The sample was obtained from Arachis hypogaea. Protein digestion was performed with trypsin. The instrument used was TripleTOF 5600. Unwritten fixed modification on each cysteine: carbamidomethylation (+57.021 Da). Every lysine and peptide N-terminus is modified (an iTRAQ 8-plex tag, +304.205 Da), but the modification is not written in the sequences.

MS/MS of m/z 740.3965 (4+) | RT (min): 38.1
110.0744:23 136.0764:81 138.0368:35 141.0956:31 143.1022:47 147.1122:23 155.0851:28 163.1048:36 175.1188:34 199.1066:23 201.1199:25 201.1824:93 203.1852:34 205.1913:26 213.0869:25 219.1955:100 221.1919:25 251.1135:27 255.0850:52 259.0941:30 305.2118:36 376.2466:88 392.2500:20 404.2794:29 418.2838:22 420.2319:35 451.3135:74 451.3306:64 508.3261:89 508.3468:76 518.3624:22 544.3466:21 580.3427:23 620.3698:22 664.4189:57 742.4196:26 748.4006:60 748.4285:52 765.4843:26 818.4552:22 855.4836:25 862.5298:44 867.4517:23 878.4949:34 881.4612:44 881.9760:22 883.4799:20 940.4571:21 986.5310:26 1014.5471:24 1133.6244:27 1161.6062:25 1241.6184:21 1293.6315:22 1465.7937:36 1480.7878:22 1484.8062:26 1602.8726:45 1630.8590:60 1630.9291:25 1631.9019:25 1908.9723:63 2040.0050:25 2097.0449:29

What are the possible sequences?
AGLSDPNRPIASFMFMGPTGVGK
Certainty: 99%

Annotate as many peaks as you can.
305.2118 = intact tag, 376.2466 = b1, 451.3135 = y1, 508.3468 = y2, 518.3624 = a3, 664.4189 = y4, 742.4196 = b12++, 748.4006 = b5, 765.4843 = y5, 862.5298 = y6, 881.4612 = b14++, 1465.7937 = b12-H2O, 1602.8726 = a13, 1630.8590 = b13, 1908.9723 = b15, 2040.0050 = b16, 2097.0449 = b17

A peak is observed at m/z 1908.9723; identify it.
The ion at m/z 1908.9723 is b15, corresponding to the first 15 residues (AGLSDPNRPIASFMF), charge 1+.

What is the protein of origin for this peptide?
Clp R domain-containing protein (Ahy_B10g104581, A0A444X5V2), residues 680 to 702 (not unique: other genes encoding it, 1).